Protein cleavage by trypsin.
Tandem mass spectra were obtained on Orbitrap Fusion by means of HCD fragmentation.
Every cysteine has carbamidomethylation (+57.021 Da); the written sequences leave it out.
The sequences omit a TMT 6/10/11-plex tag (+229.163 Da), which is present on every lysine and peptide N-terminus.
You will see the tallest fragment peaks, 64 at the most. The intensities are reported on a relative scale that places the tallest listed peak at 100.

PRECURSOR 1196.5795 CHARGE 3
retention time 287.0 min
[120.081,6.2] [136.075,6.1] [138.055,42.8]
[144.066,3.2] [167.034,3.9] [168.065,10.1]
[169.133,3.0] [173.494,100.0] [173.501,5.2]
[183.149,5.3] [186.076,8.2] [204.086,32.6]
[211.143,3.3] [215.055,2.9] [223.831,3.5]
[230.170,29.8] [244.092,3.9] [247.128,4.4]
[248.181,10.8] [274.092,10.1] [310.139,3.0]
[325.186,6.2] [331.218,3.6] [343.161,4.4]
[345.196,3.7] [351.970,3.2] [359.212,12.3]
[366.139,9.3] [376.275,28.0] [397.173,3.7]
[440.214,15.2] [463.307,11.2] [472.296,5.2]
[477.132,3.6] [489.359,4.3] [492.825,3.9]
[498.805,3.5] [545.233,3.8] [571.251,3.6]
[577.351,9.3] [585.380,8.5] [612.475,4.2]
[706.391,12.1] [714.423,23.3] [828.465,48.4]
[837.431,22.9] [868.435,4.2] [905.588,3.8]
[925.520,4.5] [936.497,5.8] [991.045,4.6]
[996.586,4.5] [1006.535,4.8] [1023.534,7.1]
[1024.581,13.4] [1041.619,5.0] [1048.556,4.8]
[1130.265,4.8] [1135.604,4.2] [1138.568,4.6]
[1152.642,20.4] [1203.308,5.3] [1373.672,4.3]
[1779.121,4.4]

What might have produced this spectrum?
* ELLENPVQPINDMSYFGCLDSVMENSK - fairly confident

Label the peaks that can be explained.
828.465 b5 | 230.170 whole tag | 376.275 y1 | 714.423 b4 | 837.431 y5 | 1152.642 b8 | 440.214 internal ENPV | 1024.581 b7 | 359.212 b1 | 706.391 y4 | 463.307 y2 | 577.351 y3 | 585.380 b3 | 1023.534 y7 | 325.186 internal PVQ | 120.081 Imm-F | 136.075 Imm-Y | 936.497 y6 | 472.296 b2 | 1138.568 y8 | 925.520 b6 | 996.586 a7 | 343.161 internal IND | 571.251 internal PINDM | 331.218 a1

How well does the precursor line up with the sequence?
From the calculated m/z, 1196.5873, an error of -6.5 ppm follows.

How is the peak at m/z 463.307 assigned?
m/z 463.307 is identified as y2, representing the last 2 residues (SK), charge 1+.

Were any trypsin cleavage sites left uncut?
Missed sites: 0.